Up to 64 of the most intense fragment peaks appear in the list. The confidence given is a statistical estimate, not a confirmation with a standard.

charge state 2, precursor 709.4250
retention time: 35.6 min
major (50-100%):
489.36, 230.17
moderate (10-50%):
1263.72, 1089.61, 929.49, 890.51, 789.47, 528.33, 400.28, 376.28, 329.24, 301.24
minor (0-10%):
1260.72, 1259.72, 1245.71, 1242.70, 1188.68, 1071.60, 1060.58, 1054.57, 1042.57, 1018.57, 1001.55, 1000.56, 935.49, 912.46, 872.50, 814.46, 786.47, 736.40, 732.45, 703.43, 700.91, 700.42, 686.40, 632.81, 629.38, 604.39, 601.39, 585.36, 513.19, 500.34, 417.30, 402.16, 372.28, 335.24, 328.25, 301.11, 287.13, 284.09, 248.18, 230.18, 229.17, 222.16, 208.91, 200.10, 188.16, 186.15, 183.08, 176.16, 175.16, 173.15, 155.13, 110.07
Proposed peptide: [TMT6plex]-VAQTGQDLK[TMT6plex] - secure
Chemical formula: C56[13C]8H110N14[15N]2O19; Theoretical neutral mass: 1416.8342 Da; Precursor mass error: +0.9 ppm; Backbone bonds with an ion: 8 of 8; Protein match: Translation initiation factor eIF2B subunit alpha (EIF2B1, Q14232); Measured neutral mass: 1416.835 Da; Order not fixed by the main ion series: none
Fragment assignments:
ion	m/z
y1	376.28
y2	489.36
y3	604.39
y4	732.45
y5	789.47
y6	890.51
y7	1018.57
y8	1089.61
b1	329.24
b2	400.28
b3	528.33
b4	629.38
b5	686.40
b6	814.46
b7	929.49
b8	1042.57
y6-H2O	872.50
y7-H2O	1000.56
y7-NH3	1001.55
y8-H2O	1071.60
b7-NH3	912.46
a1	301.24
a2	372.28
a3	500.34
a4	601.39
a6	786.47
prec-H2O++	700.42
prec-NH3++	700.91
int. AQ	200.10
int. QTG	287.13
int. GQD	301.11
int. TGQD	402.16
tag ion	230.17

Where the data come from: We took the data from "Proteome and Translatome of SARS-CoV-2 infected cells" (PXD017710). Origin (species): Homo sapiens. Experimental condition: run type: fraction series; material: cells; fraction: 4. Proteins were cut into peptides with trypsin. The fragmentation method was HCD, and the measurements were made on Q Exactive HF.